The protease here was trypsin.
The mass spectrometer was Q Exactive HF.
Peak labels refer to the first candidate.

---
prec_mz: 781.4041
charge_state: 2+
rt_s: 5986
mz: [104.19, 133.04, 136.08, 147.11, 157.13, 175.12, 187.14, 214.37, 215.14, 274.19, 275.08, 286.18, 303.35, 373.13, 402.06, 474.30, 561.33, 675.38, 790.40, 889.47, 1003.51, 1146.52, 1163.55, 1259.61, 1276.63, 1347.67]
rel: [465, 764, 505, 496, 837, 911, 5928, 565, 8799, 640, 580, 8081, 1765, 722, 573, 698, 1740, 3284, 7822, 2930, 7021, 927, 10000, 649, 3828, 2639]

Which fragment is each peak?
y1 = 175.12, y2 = 274.19, y4 = 474.30, y5 = 561.33, y6 = 675.38, y7 = 790.40, y8 = 889.47, y9 = 1003.51, y10 = 1163.55, y11 = 1276.63, y12 = 1347.67, b2 = 215.14, b3 = 286.18, y10-NH3 = 1146.52, y11-NH3 = 1259.61, a2 = 187.14, internal-C[+57.0215]N = 275.08, immonium C(cam) = 133.04

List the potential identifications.
TLALC[+57.0215]NVDNSSIVR (confident)

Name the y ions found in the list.
y1, y2, y4, y5, y6, y7, y8, y9, y10, y11 and y12.